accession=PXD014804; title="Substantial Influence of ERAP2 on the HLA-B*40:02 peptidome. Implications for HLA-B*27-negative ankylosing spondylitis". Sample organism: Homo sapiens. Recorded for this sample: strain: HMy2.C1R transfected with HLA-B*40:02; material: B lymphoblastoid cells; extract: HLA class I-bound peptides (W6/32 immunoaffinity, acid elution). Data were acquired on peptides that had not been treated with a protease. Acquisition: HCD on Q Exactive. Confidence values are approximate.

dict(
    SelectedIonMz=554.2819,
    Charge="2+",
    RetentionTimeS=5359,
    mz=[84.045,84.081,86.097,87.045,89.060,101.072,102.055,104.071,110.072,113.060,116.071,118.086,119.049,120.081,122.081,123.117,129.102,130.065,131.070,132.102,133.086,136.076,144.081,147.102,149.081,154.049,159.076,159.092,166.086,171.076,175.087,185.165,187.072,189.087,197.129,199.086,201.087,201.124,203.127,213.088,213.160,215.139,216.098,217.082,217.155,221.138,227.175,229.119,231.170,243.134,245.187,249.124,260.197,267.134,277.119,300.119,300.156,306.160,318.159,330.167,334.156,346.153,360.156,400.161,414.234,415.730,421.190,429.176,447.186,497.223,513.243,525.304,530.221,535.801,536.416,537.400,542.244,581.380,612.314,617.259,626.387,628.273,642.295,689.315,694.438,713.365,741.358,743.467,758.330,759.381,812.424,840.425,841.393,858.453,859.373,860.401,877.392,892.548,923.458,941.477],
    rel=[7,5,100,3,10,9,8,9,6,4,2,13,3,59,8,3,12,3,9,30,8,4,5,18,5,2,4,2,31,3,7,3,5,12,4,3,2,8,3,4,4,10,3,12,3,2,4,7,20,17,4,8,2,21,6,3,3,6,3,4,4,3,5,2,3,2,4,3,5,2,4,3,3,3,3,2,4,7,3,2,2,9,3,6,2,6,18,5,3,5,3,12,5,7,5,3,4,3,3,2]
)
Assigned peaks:
imm(E-18) 84.045
imm(L/I) 86.097
imm(E) 102.055
imm(F) 120.081
y1 132.102
y2-18 213.160
a2 215.139
y2 231.170
b2 243.134
internal-SPD 300.119
b3 330.167
internal-PDF 360.156
internal-SPDF 447.186
b5 542.244
b6 689.315
b7-18 758.330
b8 877.392
Top candidate: LESPDFSTVL (0.99)
Molecular formula: C50H78N10O18
Calculated mass: 1106.5496 Da
Mass error: -0.3 ppm
Explained intensity: 38%
Bond coverage: 6 of 9
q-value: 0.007
Source protein: Peroxisomal biogenesis factor 3 (PEX3, P56589)
Protein's organism: Homo sapiens
Precursor neutral mass: 1106.549 Da
Order not shown by the fragments: L1-E2, P4-D5, S7-T8